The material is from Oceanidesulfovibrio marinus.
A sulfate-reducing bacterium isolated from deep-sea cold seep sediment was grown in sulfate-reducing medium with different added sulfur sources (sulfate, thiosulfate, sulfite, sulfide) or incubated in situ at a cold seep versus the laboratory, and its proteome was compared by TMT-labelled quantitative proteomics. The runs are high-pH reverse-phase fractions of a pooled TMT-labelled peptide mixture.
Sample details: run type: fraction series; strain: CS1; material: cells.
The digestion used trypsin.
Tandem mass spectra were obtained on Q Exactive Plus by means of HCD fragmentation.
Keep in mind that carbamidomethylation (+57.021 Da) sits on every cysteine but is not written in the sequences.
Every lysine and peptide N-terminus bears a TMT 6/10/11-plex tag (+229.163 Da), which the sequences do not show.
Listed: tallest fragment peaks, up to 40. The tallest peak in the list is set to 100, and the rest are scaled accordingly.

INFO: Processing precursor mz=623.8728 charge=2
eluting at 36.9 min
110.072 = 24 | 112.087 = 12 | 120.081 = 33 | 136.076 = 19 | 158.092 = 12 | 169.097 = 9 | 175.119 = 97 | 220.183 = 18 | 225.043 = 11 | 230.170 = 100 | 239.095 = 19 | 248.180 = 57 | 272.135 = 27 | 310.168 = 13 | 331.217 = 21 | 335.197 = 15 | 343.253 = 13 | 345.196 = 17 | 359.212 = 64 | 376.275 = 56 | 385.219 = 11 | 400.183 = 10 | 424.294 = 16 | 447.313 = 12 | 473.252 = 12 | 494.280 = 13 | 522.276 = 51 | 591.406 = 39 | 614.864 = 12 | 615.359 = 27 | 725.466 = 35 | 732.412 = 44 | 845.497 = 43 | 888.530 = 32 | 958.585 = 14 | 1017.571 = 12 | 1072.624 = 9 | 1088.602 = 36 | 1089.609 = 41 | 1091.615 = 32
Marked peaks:
y1 +R: 175.119
y6: 725.466
y7 +Y: 888.530
b1 +E: 359.212
b2 +Y: 522.276
b4 +PI: 732.412
b5 +L: 845.497
b6 +L: 958.585
b7 +N: 1072.624
y1-NH3: 158.092
y2-NH3: 272.135
y3-NH3: 385.219
a1: 331.217
a2: 494.280
precursor-H2O++: 614.864
precursor-NH3++: 615.359
R-NH3 immonium: 112.087
Y immonium: 136.076
cleaved tag: 230.170
Hits: {"EYPILLNR": "near certain"}
Error: +2.1 ppm | Matched intensity: 56% | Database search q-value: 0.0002 | Measured neutral mass: 1245.731 Da